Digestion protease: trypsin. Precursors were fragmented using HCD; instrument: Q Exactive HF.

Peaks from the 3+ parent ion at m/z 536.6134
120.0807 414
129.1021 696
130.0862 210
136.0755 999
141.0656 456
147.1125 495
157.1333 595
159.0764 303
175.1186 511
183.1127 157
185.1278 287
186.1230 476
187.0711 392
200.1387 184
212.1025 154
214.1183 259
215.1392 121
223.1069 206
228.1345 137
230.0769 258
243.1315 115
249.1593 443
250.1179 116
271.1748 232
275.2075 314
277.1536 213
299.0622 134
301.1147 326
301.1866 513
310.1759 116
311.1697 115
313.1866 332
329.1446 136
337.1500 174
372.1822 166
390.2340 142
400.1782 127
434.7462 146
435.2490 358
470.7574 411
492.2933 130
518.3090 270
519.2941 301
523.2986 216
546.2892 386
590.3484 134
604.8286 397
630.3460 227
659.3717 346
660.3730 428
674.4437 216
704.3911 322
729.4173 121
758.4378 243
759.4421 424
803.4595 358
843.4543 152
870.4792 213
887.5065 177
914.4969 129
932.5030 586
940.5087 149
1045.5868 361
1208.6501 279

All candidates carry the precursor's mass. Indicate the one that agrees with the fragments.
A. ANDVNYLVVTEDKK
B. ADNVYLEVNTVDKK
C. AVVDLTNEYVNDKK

ADNVYLEVNTVDKK, option B. Matched b and y fragment ions: 7 for A, 14 for B and 3 for C.

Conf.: secure
Fragment assignments:
mz,ion
136.0755,imm(Y)
129.1021,y1-H2O+
932.5030,y8+
147.1125,y1+
604.8286,y10++
187.0711,b2+
1045.5868,y9+
803.4595,y7+
301.1147,b3+
704.3911,y6+
275.2075,y2+
159.0764,a2+
1208.6501,y10+
523.2986,y9++
130.0862,y1-NH3+
390.2340,y3+
329.1446,int DNV
590.3484,y5+
914.4969,y8-H2O+
400.1782,b4+
Likely co-fragmented peptide: MPNVSLEPGK, 2+, precursor 536.28. Ions: y3+ 301.1866, y6+ 630.3460, y7+ 729.4173, y8+ 843.4543, y9+ 940.5087